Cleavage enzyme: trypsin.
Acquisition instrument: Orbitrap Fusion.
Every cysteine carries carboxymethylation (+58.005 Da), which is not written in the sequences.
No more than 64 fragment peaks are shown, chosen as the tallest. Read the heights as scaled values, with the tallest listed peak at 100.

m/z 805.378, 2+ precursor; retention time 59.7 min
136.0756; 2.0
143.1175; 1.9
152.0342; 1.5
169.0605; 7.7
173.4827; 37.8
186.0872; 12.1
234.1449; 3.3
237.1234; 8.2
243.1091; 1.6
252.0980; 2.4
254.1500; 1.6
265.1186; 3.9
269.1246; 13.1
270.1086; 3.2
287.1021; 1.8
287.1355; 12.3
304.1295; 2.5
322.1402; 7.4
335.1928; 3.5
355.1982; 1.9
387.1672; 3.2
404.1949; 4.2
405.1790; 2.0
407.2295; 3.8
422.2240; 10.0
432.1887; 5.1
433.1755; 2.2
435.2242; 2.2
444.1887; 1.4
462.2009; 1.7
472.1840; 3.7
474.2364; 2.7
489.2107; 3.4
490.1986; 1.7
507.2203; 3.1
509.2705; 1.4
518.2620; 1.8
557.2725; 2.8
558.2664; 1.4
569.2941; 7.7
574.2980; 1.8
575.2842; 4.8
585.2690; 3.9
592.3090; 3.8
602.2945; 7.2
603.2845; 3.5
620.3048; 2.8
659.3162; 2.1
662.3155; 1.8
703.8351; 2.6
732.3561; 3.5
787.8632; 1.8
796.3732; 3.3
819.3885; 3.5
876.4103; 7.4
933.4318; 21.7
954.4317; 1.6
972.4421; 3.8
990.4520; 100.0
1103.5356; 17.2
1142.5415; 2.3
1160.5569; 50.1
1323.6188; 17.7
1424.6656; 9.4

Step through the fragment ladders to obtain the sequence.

Precursor at m/z 805.378 and 2+, hence neutral mass 1608.741 Da.

The y-ion series, read from the C-terminus, with a start of 19.018 (water plus a proton):
y2 234.1449: +215.1271 = a gap that may be K + S (this step gives no order)
y3 335.1928: +101.0479 = T
y4 422.2240: +87.0312 = S
y5 569.2941: +147.0701 = F
y6 732.3561: +163.0620 = Y
y7 819.3885: +87.0324 = S
y8 876.4103: +57.0218 = G
y9 933.4318: +57.0215 = G
y10 990.4520: +57.0202 = G
y11 1103.5356: +113.0836 = L/I
y12 1160.5569: +57.0213 = G
y13 1323.6188: +163.0619 = Y
y14 1424.6656: +101.0468 = T
Taking the last y ion from MH+ leaves 185.08 = a gap that may be A + N, or G + Q (this step gives no order)

We read the b series from the N-terminus, starting from a proton (1.007):
b2 186.0872: +185.0799 = a gap that may be A + N, or G + Q (this step gives no order)
b3 287.1355: +101.0483 = T
b5 507.2203: +220.0848 = a gap that may be G + Y (this step gives no order)
b6 620.3048: +113.0845 = L/I

Sequence with mass gaps: <gap 185.0799>TYGLGGGSYFST<gap 215.1271>. L stands for leucine or isoleucine, which have the same mass.

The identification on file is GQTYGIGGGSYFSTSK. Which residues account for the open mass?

The gap of 185.0799 is GQ, calculated 185.080.
The gap of 215.1271 is SK, calculated 215.127.
Peptide mass: 1608.742 Da (calculated).

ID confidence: near certain
Peak assignments: 136.0756 [imm Y]; 169.0605 [b2-NH3]; 186.0872 [b2]; 234.1449 [y2]; 237.1234 [internal TY-CO]; 265.1186 [internal TY]; 269.1246 [b3-H2O]; 270.1086 [b3-NH3]; 287.1355 [b3]; 304.1295 [internal TYG-H2O]; 322.1402 [internal TYG]; 335.1928 [y3]; 422.2240 [y4]; 432.1887 [b4-H2O]; 433.1755 [b4-NH3]; 435.2242 [internal TYGI]; 489.2107 [b5-H2O]; 490.1986 [b5-NH3]; 507.2203 [b5]; 569.2941 [y5]; 592.3090 [a6]; 602.2945 [b6-H2O]; 620.3048 [b6]; 659.3162 [b7-H2O]; 662.3155 [y13^2]; 703.8351 [y14-H2O^2]; 732.3561 [y6]; 796.3732 [parent-H2O^2]; 819.3885 [y7]; 876.4103 [y8]; 933.4318 [y9]; 972.4421 [y10-H2O]; 990.4520 [y10]; 1103.5356 [y11]; 1142.5415 [y12-H2O]; 1160.5569 [y12]; 1323.6188 [y13]; 1424.6656 [y14]